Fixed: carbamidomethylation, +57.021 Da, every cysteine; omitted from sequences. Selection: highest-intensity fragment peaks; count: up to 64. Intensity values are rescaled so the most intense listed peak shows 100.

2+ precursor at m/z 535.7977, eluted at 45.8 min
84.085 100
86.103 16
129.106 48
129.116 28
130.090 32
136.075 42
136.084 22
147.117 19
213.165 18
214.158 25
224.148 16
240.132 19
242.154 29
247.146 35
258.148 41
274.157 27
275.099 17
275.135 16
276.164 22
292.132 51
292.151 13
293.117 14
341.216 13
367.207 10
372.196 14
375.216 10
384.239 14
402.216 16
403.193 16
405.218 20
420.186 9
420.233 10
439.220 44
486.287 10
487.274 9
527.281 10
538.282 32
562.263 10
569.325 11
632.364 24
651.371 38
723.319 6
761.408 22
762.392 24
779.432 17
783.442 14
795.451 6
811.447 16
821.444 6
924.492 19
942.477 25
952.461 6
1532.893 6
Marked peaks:
439.220 → y3
538.282 → y4
651.371 → y5
779.432 → y6
942.477 → y7
632.364 → b5
795.451 → b6
924.492 → b7
258.148 → y2-H2O
761.408 → y6-H2O
762.392 → y6-NH3
274.157 → b2-H2O
275.135 → b2-NH3
402.216 → b3-H2O
403.193 → b3-NH3
527.281 → parent-NH3++
341.216 → internal QLV
136.075 → immonium Y
Peptide candidates:
#1 KYQLVYEK 0.99
Formula: C51H79N11O14
Theoretical neutral mass: 1069.5808 Da
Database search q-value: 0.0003
Measured neutral mass: 1069.581 Da

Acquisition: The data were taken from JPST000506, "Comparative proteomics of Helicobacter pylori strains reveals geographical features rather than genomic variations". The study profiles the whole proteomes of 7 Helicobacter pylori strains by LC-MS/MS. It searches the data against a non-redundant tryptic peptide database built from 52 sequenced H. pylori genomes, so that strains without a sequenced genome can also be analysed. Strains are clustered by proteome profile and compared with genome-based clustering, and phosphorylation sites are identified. Experimental condition: organism: Helicobacter pylori. The protease used was trypsin.